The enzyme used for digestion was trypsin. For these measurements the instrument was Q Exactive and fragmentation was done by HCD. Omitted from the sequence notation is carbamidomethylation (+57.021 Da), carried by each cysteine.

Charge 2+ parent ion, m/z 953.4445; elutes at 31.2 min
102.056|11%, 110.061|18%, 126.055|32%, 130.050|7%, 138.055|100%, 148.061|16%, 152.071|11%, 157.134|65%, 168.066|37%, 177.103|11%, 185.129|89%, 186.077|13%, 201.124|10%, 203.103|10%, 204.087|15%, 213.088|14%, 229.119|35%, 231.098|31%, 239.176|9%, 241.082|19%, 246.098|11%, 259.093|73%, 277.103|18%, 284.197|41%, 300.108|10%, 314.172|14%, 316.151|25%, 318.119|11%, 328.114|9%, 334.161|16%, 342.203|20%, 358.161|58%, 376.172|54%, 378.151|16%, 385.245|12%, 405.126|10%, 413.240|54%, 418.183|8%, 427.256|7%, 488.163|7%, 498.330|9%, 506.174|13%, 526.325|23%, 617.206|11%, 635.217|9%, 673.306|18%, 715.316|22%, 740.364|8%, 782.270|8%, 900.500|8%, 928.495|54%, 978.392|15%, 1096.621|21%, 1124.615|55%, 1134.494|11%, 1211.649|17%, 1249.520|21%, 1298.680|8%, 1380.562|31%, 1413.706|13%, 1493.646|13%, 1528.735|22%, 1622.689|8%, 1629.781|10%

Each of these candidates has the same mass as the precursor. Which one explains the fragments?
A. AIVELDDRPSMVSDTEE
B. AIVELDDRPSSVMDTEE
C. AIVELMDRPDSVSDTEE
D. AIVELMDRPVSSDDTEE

The peptide is AIVELMDRPVSSDDTEE (D). The b and y ion matches total 13 for A, 13 for B, 17 for C and 21 for D.

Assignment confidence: 99%
Peak identities:
y1 148.061
y2 277.103
y3 378.151
y7 782.270
y9 978.392
y10 1134.494
y11 1249.520
y12 1380.562
y13 1493.646
y14 1622.689
b2 185.129
b3 284.197
b4 413.240
b5 526.325
b8 928.495
b10 1124.615
b11 1211.649
b12 1298.680
b13 1413.706
b14 1528.735
b15 1629.781
y1-H2O 130.050
y2-H2O 259.093
a2 157.134
a4 385.245
a5 498.330
a8 900.500
a10 1096.621
int. VE-CO 201.124
int. TE-CO 203.103
int. TE-H2O 213.088
int. VE 229.119
int. TE 231.098
int. IVE 342.203
int. SSDD 405.126
immonium E 102.056